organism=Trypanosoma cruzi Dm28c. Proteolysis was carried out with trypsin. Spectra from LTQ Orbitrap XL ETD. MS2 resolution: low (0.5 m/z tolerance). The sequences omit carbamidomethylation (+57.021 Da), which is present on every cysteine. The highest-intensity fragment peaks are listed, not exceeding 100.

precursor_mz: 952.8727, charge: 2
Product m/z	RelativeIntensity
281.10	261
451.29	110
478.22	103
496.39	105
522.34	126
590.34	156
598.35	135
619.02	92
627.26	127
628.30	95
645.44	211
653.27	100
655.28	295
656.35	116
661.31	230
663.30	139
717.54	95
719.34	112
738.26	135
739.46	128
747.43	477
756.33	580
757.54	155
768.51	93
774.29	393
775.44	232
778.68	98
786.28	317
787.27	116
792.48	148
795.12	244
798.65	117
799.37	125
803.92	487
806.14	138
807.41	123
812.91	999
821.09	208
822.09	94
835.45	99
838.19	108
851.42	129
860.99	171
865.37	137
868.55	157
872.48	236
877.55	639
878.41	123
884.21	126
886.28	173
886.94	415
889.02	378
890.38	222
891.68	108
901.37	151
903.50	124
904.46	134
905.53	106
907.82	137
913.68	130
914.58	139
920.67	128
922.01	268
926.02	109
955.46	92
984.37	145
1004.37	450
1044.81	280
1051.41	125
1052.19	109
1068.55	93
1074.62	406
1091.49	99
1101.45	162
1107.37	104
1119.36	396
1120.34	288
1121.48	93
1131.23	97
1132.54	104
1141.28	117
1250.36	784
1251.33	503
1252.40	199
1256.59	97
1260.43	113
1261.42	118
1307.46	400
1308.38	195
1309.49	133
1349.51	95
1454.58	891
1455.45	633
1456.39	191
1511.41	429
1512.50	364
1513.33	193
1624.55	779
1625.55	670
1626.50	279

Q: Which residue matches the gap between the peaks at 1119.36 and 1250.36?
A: The gap equals 131.00 and corresponds to methionine (M), which has a residue mass of 131.04.

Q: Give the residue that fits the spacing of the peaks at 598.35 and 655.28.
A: The peaks are 56.93 apart, matching glycine (G) with residue mass 57.02.

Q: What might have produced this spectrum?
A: KEEEEEDDDMGFGLFD
Conf.: 99%

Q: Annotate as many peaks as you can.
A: [(281.10, "y2"), (451.29, "y4"), (598.35, "y5"), (627.26, "b5-18"), (655.28, "y6"), (656.35, "y6 isotope"), (756.33, "b6-18 or b13^2"), (774.29, "b6"), (775.44, "b6 isotope"), (786.28, "y7"), (787.27, "y7 isotope"), (812.91, "b14^2"), (901.37, "y8"), (1004.37, "b8"), (1101.45, "b9-18"), (1119.36, "b9"), (1120.34, "b9 isotope"), (1250.36, "b10"), (1251.33, "b10 isotope"), (1260.43, "y11"), (1307.46, "b11"), (1308.38, "b11 isotope"), (1454.58, "b12"), (1455.45, "b12 isotope"), (1511.41, "b13"), (1512.50, "b13 isotope"), (1624.55, "b14"), (1625.55, "b14 isotope")]

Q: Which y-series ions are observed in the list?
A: y2, y4, y5, y6, y7, y8 and y11.